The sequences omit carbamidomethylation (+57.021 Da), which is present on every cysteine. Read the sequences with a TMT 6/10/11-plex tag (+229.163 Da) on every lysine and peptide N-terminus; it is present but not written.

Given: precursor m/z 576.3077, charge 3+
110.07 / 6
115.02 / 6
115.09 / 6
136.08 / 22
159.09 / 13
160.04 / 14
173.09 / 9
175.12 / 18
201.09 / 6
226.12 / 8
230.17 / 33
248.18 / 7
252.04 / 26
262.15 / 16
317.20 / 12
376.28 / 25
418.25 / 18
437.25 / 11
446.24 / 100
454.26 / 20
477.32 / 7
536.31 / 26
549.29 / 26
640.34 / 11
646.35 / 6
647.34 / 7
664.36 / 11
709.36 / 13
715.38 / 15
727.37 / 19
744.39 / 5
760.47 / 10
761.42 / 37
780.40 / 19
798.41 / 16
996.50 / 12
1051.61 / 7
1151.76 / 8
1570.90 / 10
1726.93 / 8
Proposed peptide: SHWSAPAPQCK
How sure: 0.99
Molecular formula: C71[13C]8H121N19[15N]2O20S; Monoisotopic mass: 1725.9027 Da; Precursor mass error: -0.8 ppm; Backbone bonds with an ion: 9 of 10; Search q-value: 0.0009; Cleavage: one end was not made by the enzyme
Interpreted peaks: y4 at 761.42; cleaved tag at 230.17; y2 at 536.31; y1 at 376.28; b2 at 454.26; b4 at 727.37; b5-H2O at 780.40; b5 at 798.41; b4-H2O at 709.36; imm. W at 159.09; b1 at 317.20; y3 at 664.36; b3 at 640.34; y3-NH3 at 647.34; imm. H at 110.07; y3-H2O at 646.35; y4-NH3 at 744.39

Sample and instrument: Source species: Homo sapiens. The protease here was trypsin. Analysis was carried out on Q Exactive HF-X. Fragment peaks have been charge-reduced to 1+ wherever their charge could be determined.